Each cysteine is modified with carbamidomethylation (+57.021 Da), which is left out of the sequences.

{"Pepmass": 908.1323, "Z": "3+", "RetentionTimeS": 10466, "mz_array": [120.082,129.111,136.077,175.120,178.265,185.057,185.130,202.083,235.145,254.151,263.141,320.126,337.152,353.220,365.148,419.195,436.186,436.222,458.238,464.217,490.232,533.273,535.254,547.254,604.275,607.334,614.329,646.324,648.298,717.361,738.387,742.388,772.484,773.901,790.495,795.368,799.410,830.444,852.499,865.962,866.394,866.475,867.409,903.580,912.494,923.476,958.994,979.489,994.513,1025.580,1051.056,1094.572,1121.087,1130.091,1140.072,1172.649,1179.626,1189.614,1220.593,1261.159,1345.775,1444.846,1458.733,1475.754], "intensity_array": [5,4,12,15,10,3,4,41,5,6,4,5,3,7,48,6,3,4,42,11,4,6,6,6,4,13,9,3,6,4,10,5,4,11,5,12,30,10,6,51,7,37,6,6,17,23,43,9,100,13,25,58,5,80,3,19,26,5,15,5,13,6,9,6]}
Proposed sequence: SNYVASIAADALAPLVVEESDRFER
Match probability: 99%
Mods: none | Theoretical neutral mass: 2721.3610 Da | Bond coverage: 14 of 24 | Protein: Probable aldehyde dehydrogenase protein (RHE_CH02885, Q2K683) | Species: Rhizobium etli | Residues the ladder does not order: S1-N2, P14-D21, R22-E24
Annotated peaks:
immonium F: 120.082
immonium Y: 136.077
y1+: 175.120
b2-NH3+: 185.057
int(IA): 185.130
b2+: 202.083
int(YV-CO): 235.145
int(YV): 263.141
a3+: 337.152
int(ALAP): 353.220
b3+: 365.148
a4+: 436.222
b4+: 464.217
b5+: 535.254
b6-H2O+: 604.275
y4+: 607.334
b7-H2O+: 717.361
y12++: 738.387
y13++: 773.901
y14++: 830.444
y15++: 865.962
y16++: 923.476
y17++: 958.994
y18++: 994.513
y19++: 1051.056
y20++: 1094.572
y21-H2O++: 1121.087
y21++: 1130.091
y22++: 1179.626
y23++: 1261.159
y12-NH3+: 1458.733
y12+: 1475.754

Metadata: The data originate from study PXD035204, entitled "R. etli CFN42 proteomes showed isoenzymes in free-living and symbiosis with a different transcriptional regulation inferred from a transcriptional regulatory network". Organism of origin: Rhizobium etli CFN 42. The sample: strain: CFN42; material: bacteroids from root nodules; setting: symbiosis with Phaseolus vulgaris; time: 18 days post-inoculation. Cleavage enzyme: trypsin. Instrument: LTQ, HCD.